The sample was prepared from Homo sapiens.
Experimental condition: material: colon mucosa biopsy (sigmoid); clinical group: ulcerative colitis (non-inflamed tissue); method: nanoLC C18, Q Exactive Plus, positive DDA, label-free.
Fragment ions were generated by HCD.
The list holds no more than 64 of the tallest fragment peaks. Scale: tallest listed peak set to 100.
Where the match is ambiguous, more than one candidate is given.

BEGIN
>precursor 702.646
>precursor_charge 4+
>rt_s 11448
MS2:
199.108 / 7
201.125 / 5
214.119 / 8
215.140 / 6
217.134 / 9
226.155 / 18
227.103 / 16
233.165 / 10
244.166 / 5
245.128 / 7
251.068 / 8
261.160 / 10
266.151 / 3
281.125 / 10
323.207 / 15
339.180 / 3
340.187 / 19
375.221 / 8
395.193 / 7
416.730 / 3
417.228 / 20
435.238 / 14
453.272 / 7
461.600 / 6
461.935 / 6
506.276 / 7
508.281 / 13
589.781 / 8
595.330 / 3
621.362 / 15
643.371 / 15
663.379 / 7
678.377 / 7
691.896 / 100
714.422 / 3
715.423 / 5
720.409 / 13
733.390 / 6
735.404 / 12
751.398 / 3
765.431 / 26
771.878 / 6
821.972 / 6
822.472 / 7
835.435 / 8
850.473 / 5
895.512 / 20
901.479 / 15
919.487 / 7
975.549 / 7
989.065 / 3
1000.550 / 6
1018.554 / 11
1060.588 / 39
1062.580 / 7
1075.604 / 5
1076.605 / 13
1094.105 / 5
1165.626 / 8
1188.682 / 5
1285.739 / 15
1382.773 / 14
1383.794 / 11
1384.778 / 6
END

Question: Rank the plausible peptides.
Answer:
1. PAPELLGGPSVFLFPPKPKDTLMISR	near certain, 99%

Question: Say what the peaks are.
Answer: 506.276 y4, 720.409 y6, 835.435 y7, 1060.588 y9, 1188.682 y10, 1285.739 y11, 643.371 y11²⁺, 1382.773 y12, 691.896 y12²⁺, 461.600 y12³⁺, 765.431 y13²⁺, 821.972 y14²⁺, 895.512 y15²⁺, 1094.105 y20²⁺, 266.151 b3, 395.193 b4, 508.281 b5, 621.362 b6, 678.377 b7, 735.404 b8, 919.487 b10, 1018.554 b11, 1165.626 b12, 245.128 y2-NH3, 901.479 b10-H2O, 1000.550 b11-H2O, 199.108 int PE-CO, 201.125 int IS, 215.140 int TL, 226.155 int PK, 227.103 int PE, 233.165 int FL-CO, 261.160 int FL, 323.207 int PPK, 340.187 int PEL, 453.272 int PELL, 663.379 int PPKPKD, 461.935 y12³⁺ iso1, 822.472 y14²⁺ iso1

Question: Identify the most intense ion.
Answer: The ion y12²⁺ gives the peak at m/z 691.896; it corresponds to the last 12 residues (PPKPKDTLMISR), charge 2+.

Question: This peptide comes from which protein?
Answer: Immunoglobulin gamma-1 heavy chain (P0DOX5), residues 232 to 257; number of other genes with the same peptide: 2.

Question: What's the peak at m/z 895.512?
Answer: The signal at m/z 895.512 is annotated y15²⁺: the last 15 residues (FLFPPKPKDTLMISR), charge 2+.